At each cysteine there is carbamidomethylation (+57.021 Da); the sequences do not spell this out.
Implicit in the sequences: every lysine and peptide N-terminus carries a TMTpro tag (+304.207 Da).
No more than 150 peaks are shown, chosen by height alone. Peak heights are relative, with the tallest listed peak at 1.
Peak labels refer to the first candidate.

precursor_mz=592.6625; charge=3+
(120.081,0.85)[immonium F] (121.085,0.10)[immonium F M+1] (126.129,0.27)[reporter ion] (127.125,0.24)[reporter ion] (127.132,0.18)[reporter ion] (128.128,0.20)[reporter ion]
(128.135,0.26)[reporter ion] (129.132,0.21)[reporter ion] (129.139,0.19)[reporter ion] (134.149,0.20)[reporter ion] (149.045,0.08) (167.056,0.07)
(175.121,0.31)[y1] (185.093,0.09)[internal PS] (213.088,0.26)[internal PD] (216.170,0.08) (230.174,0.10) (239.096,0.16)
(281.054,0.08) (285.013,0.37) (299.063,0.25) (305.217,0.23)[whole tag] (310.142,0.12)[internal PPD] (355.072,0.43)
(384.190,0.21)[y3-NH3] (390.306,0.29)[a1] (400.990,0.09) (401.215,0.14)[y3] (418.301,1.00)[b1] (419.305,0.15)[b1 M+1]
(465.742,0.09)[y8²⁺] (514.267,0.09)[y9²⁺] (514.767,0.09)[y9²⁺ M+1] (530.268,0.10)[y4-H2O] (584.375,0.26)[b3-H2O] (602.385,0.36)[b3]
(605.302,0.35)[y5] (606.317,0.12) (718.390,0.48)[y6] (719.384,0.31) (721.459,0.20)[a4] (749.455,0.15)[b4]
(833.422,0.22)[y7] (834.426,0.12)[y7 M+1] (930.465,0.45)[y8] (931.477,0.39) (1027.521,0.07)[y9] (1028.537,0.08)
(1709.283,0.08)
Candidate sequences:
1. IPSFPPDLGFPER - 0.99
PTMs: only the fixed ones | Error: +4.4 ppm | Explained intensity: 76% | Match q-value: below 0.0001 | Taxon: Mus musculus | Precursor neutral mass: 1774.966 Da

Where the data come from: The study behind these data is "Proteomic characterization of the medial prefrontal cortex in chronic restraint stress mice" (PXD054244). The sample was obtained from Mus musculus. Recorded for this sample: material: medial prefrontal cortex. The protease used was trypsin. Measured on Orbitrap Fusion Lumos.